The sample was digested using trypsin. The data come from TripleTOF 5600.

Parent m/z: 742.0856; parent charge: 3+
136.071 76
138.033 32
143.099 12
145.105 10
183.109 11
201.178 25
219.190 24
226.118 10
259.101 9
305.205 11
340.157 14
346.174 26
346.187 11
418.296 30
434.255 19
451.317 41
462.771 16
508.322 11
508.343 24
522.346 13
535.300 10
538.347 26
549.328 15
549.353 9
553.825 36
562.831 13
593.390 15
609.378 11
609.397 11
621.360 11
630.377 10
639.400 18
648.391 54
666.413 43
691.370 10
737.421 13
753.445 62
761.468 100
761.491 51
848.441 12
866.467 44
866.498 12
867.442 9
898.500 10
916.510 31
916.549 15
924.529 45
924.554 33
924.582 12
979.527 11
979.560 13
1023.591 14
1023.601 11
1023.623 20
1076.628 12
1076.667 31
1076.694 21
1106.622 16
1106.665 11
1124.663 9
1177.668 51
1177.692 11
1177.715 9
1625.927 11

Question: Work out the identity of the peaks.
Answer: y(1) (451.317), y(2) (508.343), y(3) (609.378), y(4) (666.413), y(5) (753.445), y(6) (916.510), b(1) (434.255), b(2) (535.300), b(3) (648.391), b(4) (761.468), b(5) (924.529), b(6) (1023.601), b(7) (1124.663), y(6)-H2O (898.500), b(3)-H2O (630.377), b(7)-H2O (1106.622), b(8)-H2O (1177.668)

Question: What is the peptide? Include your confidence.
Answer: (+304.21)-ETLLYVTALYSGTGK(+304.21) (99%)

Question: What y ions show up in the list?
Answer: y1, y2, y3, y4, y5 and y6.

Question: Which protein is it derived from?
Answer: Selenium-binding protein (Ahy_B03g068764, A0A445AAR7), residues 45 to 59; number of other genes with the same peptide: 1.

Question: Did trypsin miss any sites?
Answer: Missed sites: 0.

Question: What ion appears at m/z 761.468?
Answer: For m/z 761.468, the assignment is b(4): the first 4 residues (ETLL), charge 1+.